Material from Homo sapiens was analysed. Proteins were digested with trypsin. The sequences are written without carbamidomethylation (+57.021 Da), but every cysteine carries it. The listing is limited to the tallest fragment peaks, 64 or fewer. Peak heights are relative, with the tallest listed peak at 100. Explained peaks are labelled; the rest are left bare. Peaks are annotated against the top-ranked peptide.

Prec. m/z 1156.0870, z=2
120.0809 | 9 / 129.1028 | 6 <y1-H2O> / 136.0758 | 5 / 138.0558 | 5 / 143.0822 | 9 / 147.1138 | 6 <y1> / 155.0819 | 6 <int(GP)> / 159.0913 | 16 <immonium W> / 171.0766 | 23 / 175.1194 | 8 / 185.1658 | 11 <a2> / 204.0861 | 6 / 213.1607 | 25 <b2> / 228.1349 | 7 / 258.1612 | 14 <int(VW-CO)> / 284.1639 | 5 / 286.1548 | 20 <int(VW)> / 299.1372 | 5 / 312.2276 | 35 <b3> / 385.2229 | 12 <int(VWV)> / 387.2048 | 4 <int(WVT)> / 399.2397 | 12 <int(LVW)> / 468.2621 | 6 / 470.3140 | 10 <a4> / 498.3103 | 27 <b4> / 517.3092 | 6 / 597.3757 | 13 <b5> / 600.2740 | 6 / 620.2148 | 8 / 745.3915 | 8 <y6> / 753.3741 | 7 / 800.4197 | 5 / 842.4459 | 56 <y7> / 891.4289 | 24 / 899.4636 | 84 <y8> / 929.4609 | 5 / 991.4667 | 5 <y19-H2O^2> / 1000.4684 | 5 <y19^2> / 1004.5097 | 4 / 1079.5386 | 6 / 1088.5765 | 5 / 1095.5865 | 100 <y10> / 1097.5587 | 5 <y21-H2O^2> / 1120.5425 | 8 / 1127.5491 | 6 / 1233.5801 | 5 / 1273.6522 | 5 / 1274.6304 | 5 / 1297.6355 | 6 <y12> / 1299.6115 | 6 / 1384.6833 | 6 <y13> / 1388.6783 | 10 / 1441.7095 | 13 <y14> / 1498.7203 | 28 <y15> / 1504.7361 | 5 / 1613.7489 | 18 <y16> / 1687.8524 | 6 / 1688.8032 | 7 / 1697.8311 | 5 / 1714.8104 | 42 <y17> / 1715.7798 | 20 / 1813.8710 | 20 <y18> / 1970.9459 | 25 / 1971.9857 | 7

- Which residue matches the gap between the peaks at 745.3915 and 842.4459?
  The distance between the peaks is 97.0544, which fits the residue mass of proline (P), 97.0528.

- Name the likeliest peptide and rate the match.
  VLVWVTDGGSSDPVGPPMQELK (0.99)

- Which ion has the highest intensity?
  m/z 1095.5865 is identified as y10, representing the last 10 residues (PVGPPMQELK), charge 1+.

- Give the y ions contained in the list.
  y1, y6, y7, y8, y10, y12, y13, y14, y15, y16, y17, y18 and y19.

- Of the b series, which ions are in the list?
  b2, b3, b4 and b5.